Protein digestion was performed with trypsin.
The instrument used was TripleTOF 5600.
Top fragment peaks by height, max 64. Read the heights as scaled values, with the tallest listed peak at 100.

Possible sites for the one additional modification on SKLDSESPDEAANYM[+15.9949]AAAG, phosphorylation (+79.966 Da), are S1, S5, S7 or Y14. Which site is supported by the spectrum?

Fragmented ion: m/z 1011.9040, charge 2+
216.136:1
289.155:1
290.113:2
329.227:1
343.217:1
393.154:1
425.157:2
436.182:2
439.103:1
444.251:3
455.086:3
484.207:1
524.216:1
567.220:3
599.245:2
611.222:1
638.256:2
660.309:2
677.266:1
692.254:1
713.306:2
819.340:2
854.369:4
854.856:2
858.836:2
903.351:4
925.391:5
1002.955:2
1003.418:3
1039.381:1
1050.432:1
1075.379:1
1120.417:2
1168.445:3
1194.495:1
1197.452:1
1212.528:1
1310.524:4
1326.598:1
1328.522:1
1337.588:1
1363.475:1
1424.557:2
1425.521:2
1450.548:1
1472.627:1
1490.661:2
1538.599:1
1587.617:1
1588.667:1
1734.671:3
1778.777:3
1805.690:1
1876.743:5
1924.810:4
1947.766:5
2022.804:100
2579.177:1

So it is S7: SKLDSES[+79.9663]PDEAANYM[+15.9949]AAAG. Ion evidence (b6 at 660.309 and y13 at 1363.475) fits S7, not S5. The ion evidence from b2 at 216.136, b4 at 444.251 and b6 at 660.309 matches a modified S7 and not a modification on S1. With the modification on S7 there is a fit to y6 at 599.245, b10 at 1168.445 and b12 at 1310.524; with it on Y14 there is not.

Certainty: good
Fragment annotation:
- precursor, 2022.804
- b18-H3PO4²⁺, 925.391
- b17, 1876.743
- b18, 1947.766
- b16²⁺, 903.351
- b12, 1310.524
- b16-H3PO4²⁺, 854.369
- b4, 444.251
- b10, 1168.445
- b15, 1734.671
- b17-H3PO4, 1778.777
- y6, 599.245
- b13, 1424.557
- y5, 436.182
- b6, 660.309
- y7, 713.306
- b15-H2O²⁺, 858.836
- b12-H3PO4, 1212.528
- b2, 216.136
- y4, 289.155
- int(PDEAA), 484.207
- b9, 1039.381
- b13-H3PO4, 1326.598
- y13, 1363.475
- b14, 1587.617
- b16, 1805.690